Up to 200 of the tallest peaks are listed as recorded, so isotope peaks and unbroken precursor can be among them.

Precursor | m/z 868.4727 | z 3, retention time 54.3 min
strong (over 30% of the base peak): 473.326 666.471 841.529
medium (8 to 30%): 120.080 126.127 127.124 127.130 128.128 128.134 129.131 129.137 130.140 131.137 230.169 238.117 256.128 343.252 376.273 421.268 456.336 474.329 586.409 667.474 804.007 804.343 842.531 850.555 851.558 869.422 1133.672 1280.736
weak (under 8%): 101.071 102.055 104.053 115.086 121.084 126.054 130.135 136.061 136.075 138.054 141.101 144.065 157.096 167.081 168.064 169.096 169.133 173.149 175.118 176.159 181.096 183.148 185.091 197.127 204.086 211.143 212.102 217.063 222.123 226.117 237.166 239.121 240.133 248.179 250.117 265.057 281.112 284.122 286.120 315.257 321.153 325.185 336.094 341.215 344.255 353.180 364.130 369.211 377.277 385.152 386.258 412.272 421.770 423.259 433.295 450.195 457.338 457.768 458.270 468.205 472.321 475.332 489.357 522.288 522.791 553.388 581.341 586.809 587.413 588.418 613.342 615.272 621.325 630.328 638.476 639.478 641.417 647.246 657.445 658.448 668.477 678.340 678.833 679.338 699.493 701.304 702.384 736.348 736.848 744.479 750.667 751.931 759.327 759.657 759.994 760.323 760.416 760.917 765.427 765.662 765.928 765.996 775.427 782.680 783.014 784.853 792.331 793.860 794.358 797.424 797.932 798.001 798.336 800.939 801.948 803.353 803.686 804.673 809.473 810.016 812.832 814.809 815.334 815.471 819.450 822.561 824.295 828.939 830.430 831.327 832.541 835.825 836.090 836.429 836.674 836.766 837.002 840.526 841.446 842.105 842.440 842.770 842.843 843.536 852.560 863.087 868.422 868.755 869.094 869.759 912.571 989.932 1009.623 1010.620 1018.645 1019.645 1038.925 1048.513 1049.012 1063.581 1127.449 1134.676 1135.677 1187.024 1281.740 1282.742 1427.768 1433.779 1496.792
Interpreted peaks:
- 376.273: y1 +K[+229.1629]
- 473.326: y2 +P
- 237.166: y2²⁺
- 586.409: y3 +L
- 657.445: y4 +A
- 744.479: y5 +S
- 841.529: y6 +P
- 421.268: y6²⁺
- 912.571: y7 +A
- 1009.623: y8 +P
- 343.252: b1 +[+229.1629]-I
- 456.336: b2 +L
- 553.388: b3 +P
- 666.471: b4 +L
- 850.555: b6 +PS
- 1018.645: b8 +PA
- 1133.672: b9 +D
- 1280.736: b10 +F
- 1427.768: b11 +M[+15.9949]
- 613.342: y10-H3PO4²⁺
- 832.541: b6-H2O
- 1496.792: b12-H3PO4
- 315.257: a1
- 638.476: a4
- 822.561: a6
- 141.101: int PA-CO
- 157.096: int PS-CO
- 167.081: int PS-H2O
- 169.096: int PA
- 183.148: int LP-CO
- 185.091: int PS
- 211.143: int LP
- 238.117: int SPA-H2O
- 256.128: int SPA
- 265.057: int S[+79.9663]P
- 284.122: int PAD
- 336.094: int S[+79.9663]PA
- 353.180: int PSPA
- 369.211: int PSAL
- 468.205: int PSPAD
- 615.272: int PSPADF
- 104.053: immonium M
- 120.080: immonium F
- 230.169: tag ion
- 126.127: reporter
- 127.124: reporter
- 127.130: reporter
- 128.128: reporter
- 128.134: reporter
- 129.131: reporter
- 129.137: reporter
- 130.135: reporter
- 130.140: reporter
- 131.137: reporter
- 121.084: immonium F 13C
- 239.121: int SPA-H2O 13C
- 344.255: b1 13C
- 377.277: y1 13C
- 421.770: y6²⁺ 13C
- 457.338: b2 13C
- 474.329: y2 13C
- 475.332: y2 13C2
- 587.413: y3 13C
- 588.418: y3 13C2
- 639.478: a4 13C
- 658.448: y4 13C
- 667.474: b4 13C
- 668.477: b4 13C2
- 842.531: y6 13C
- 843.536: y6 13C2
- 851.558: b6 13C
- 852.560: b6 13C2
- 1010.620: y8 13C
- 1019.645: b8 13C
- 1134.676: b9 13C
- 1135.677: b9 13C2
- 1281.740: b10 13C
- 1282.742: b10 13C2
Assignment: [+229.1629]-ILPLPSPADFM[+15.9949]S[+79.9663]PAPSALPK[+229.1629] - 99%
Mods: a TMT 6/10/11-plex tag on the N-terminus, oxidation on M11, phosphorylation on S12 and a TMT 6/10/11-plex tag on K20
Precursor error: +2.9 ppm
Share of listed intensity explained: 66%
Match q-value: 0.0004
Source protein: Enhancer of mRNA-decapping protein 4 (edc4, Q1LUT1)
Location: 570-589
Order taken from the database: P5-S6, P7-A8

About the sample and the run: The sample was obtained from Danio rerio. Conditions of this sample: material: liver; extract: IMAC phosphopeptide enrichment; tmt mix: wild type and elovl6 knockout livers. Cleaved with trypsin. Note that the data were acquired on Q Exactive Plus with HCD fragmentation.